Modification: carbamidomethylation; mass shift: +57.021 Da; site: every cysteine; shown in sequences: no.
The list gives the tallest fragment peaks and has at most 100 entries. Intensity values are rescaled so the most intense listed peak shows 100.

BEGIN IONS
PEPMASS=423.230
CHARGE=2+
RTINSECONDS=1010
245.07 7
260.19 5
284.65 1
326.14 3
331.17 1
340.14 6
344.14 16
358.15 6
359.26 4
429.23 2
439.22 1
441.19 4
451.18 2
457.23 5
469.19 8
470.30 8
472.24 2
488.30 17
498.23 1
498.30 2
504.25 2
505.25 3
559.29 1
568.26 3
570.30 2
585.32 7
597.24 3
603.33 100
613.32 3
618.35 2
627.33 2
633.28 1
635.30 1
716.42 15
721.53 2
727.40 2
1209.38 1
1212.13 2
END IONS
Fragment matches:
m/z 245.07: int(DE)
m/z 260.19: y2
m/z 340.14: b3-H2O
m/z 344.14: int(DEV)
m/z 358.15: b3
m/z 359.26: y3
m/z 457.23: int(IDEV)
m/z 469.19: b4-H2O
m/z 470.30: y4-H2O
m/z 488.30: y4
m/z 568.26: b5-H2O
m/z 585.32: y5-H2O
m/z 603.33: y5
m/z 716.42: y6
Candidate: EIDEVIK (prob. 0.99)
Formula: C37H64N8O14; Calculated mass: 844.4542 Da; Share of listed intensity explained: 82%; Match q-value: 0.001; Protein: 5-methyltetrahydropteroyltriglutamate--homocysteine S-methyltransferase (PDIGIT_LOCUS11456, A0A9W4XNT2); Organism: Periconia digitata

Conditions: Sample species: Periconia digitata. The sample: strain: Y3 (CNCM I-4278); material: mycelium. Digested with trypsin. Spectra from timsTOF Pro.